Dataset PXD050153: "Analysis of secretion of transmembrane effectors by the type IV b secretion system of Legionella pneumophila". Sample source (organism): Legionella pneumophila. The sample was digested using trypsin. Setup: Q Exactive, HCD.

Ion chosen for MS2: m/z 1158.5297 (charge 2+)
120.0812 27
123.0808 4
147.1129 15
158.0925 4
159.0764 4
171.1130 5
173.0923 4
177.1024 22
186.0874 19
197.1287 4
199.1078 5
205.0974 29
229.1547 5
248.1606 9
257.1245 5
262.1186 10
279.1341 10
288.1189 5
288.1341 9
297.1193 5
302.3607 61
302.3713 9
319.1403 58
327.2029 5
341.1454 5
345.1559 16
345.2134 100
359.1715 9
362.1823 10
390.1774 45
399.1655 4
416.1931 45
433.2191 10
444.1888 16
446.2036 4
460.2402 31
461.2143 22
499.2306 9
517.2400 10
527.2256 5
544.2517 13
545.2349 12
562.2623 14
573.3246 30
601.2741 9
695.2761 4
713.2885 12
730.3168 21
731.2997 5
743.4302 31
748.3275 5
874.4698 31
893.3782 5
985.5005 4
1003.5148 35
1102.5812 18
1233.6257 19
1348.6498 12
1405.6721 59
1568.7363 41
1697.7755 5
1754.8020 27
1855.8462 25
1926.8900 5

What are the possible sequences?
GFNAATGEYGDMVEMGILDPTK
Estimated confidence: 99%

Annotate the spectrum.
120.0812 [imm. F], 147.1129 [y1], 158.0925 [internal-NA-CO], 159.0764 [internal-TG], 171.1130 [internal-GI], 173.0923 [internal-AT], 177.1024 [a2], 186.0874 [internal-NA], 199.1078 [internal-PT], 205.0974 [b2], 248.1606 [y2], 257.1245 [internal-NAA], 262.1186 [internal-FN], 288.1189 [internal-TGE], 319.1403 [b3], 327.2029 [y3-H2O], 345.2134 [y3], 362.1823 [a4], 390.1774 [b4], 433.2191 [a5], 444.1888 [b5-NH3], 460.2402 [y4], 461.2143 [b5], 544.2517 [b6-H2O], 545.2349 [b6-NH3], 562.2623 [b6], 573.3246 [y5], 601.2741 [b7-H2O], 730.3168 [b8-H2O], 731.2997 [b8-NH3], 743.4302 [y7], 748.3275 [b8], 874.4698 [y8], 893.3782 [b9-H2O], 985.5005 [y9-H2O], 1003.5148 [y9], 1102.5812 [y10], 1233.6257 [y11], 1348.6498 [y12], 1405.6721 [y13], 1568.7363 [y14], 1697.7755 [y15], 1754.8020 [y16], 1855.8462 [y17], 1926.8900 [y18]

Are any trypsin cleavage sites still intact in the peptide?
No missed sites.

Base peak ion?
Ion y3 is the peak at m/z 345.2134: the last 3 residues (PTK), charge 1+.

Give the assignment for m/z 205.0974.
The signal at m/z 205.0974 is annotated b2: the first 2 residues (GF), charge 1+.

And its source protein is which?
Chaperonin GroEL (groEL, P69050), residues 476 to 497; it is shared, with other genes numbering 2.